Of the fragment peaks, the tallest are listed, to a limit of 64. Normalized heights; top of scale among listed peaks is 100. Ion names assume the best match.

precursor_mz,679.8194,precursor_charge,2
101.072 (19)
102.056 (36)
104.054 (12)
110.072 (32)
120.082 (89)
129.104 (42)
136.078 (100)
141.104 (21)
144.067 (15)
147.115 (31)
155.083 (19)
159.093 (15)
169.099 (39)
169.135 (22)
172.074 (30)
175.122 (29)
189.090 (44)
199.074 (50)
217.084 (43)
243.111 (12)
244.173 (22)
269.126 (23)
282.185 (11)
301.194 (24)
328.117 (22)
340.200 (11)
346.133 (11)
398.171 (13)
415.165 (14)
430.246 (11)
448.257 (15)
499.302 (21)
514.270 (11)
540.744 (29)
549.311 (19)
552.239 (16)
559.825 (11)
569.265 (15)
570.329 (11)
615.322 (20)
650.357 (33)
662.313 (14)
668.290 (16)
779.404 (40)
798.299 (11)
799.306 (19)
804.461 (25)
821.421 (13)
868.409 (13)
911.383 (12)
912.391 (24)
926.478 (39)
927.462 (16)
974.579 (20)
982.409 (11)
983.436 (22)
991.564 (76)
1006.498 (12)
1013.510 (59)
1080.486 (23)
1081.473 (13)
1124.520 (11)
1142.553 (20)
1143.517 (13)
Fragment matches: {"102.056": "E immonium", "120.082": "F immonium", "129.104": "y_1-H2O", "147.115": "y_1", "189.090": "a_2", "199.074": "b_2-H2O", "217.084": "b_2", "244.173": "y_2", "301.194": "y_3", "328.117": "b_3-H2O", "346.133": "b_3", "448.257": "y_4", "549.311": "y_5", "650.357": "y_6", "779.404": "y_7", "911.383": "b_8", "926.478": "y_8", "1013.510": "y_9", "1142.553": "y_10"}
Putative peptide: DTESFETTFGPK (confidence 99%)
Theoretical neutral mass: 1357.6038 Da
Error: +15.1 ppm
Share of listed intensity explained: 41%
Cleavages seen: 10 of 11
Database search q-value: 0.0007
Species: Homo sapiens
Precursor neutral mass: 1357.624 Da
Termini: one end was not made by the enzyme

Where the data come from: Sample from Homo sapiens. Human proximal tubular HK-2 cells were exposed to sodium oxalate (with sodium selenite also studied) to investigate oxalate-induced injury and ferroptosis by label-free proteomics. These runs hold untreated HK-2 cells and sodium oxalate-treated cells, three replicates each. The sample: strain: HK-2; material: cells. The enzyme used for digestion was trypsin. Peptides were fragmented with HCD and the spectra were recorded on Q Exactive.